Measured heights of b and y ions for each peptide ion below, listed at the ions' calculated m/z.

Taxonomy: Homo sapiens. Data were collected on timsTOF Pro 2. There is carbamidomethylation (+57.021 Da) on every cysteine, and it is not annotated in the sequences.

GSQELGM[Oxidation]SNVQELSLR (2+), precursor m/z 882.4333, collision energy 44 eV
273.119:732 b3
375.235:460 y3
402.162:999 b4
488.319:267 y4
515.246:363 b5
617.362:335 y5
719.303:369 b7
745.420:51 y6
806.335:392 b8
844.489:250 y7
920.378:318 b9
958.532:380 y8
1019.446:307 b10
1045.564:261 y9
1147.505:204 b11
1192.599:142 y10
1249.620:369 y11
1276.547:193 b12
1362.705:556 y12
1389.631:290 b13
1476.663:187 b14

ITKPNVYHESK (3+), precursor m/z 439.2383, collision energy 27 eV
363.187:484 y3
487.241:999 y8++
500.246:729 y4
601.812:674 y10++
876.421:214 y7
973.474:674 y8

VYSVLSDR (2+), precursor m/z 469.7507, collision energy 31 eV
350.171:198 b3
377.178:345 y3
490.262:539 y4
589.330:341 y5
676.362:999 y6
839.426:345 y7

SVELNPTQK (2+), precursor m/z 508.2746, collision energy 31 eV
275.171:493 y2
316.150:297 b3
429.234:999 b4
473.272:972 y4
543.277:500 b5
587.315:459 y5
700.399:655 y6
741.378:324 b7
829.441:486 y7
928.510:290 y8